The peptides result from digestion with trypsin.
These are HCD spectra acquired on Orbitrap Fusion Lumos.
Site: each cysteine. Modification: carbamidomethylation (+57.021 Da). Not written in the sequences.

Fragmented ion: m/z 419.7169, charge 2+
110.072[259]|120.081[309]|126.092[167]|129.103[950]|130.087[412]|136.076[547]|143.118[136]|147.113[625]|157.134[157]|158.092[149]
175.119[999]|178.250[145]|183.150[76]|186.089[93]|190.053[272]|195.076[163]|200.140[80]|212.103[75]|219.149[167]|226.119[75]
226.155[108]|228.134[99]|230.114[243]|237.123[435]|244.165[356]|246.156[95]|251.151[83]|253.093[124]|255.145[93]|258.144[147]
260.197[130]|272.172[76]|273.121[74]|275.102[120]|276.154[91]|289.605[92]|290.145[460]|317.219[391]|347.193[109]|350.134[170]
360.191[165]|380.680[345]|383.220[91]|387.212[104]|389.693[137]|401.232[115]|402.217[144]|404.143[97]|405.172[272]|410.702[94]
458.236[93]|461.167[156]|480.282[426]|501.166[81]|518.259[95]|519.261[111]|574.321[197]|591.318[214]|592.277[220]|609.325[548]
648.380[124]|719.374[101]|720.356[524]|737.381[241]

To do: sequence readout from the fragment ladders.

The precursor at m/z 419.7169 with charge 2+ has a neutral mass of 837.419 Da.

y ions: C-terminus first, starting mass water plus a proton (19.018):
y1 147.113: +128.095 = K
y2 276.154: +129.041 = E
y3 347.193: +71.039 = A
y5 574.321: +227.128 = perhaps A + R, or L/I + N, or Q + V (order unknown)
y6 737.381: +163.060 = Y
What remains between the final y ion and the whole peptide (MH+)? 101.05 = T

The steps fix TY[227.128]AEK, where a mass stands for residues that they leave open.

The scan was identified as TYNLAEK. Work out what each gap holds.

227.128 = NL (calculated 227.127)
Whole peptide: calculated 837.423 Da, measured 837.419.

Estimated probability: 0.90
Labelled peaks:
* 129.103 = y1-H2O
* 130.087 = y1-NH3
* 136.076 = Imm-Y
* 147.113 = y1
* 237.123 = a2
* 258.144 = y2-H2O
* 276.154 = y2
* 347.193 = y3
* 360.191 = y6-H2O²⁺
* 574.321 = y5
* 719.374 = y6-H2O
* 720.356 = y6-NH3
* 737.381 = y6